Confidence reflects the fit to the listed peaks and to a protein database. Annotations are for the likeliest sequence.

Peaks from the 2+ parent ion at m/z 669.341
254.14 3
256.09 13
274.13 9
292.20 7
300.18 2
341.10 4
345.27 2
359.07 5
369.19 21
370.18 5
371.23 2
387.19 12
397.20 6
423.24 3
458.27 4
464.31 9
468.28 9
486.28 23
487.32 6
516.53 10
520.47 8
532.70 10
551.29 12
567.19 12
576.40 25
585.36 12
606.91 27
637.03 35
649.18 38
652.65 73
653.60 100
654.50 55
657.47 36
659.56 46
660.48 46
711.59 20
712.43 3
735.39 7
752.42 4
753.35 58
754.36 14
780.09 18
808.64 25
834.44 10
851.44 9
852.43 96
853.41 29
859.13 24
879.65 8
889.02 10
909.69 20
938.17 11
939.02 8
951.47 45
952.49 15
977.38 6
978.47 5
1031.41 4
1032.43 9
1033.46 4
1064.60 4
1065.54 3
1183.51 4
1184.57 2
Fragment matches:
y2 +HK(+8): 292.20
y4 +GD: 464.31
y5 +S: 551.29
y7 +TT: 753.35
y8 +V: 852.43
y9 +V: 951.47
y10 +L: 1064.60
y11++ +S: 576.40
b3 +DAS: 274.13
b4 +L: 387.19
b5 +V: 486.28
b6 +V: 585.36
b12: 1183.51
y7-H2O: 735.39
y8-H2O: 834.44
b3-H2O: 256.09
b4-H2O: 369.19
b5-H2O: 468.28
a5: 458.27
b5 13C: 487.32
y7 13C: 754.36
y8 13C: 853.41
y9 13C: 952.49
y10 13C: 1065.54
b12 13C: 1184.57
Sequences that fit:
- DASLVVTTSGDHK(+8) (confident, 99%)
Modified residues: a heavy SILAC label on K13 | Intensity explained: 39% | Backbone bonds with an ion: 9 of 12 | Species: Homo sapiens | Precursor neutral mass: 1336.667 Da | Stretches of unproven order: D1-A2, G10-D11

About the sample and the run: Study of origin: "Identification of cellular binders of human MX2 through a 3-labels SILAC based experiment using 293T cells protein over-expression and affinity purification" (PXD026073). Origin (species): Homo sapiens. Conditions of this sample: strain: 293T; material: cell lysate; extract: streptavidin affinity purification. Proteolysis was carried out with trypsin. The instrument was LTQ Orbitrap Velos. MS2 resolution: low (0.5 m/z tolerance).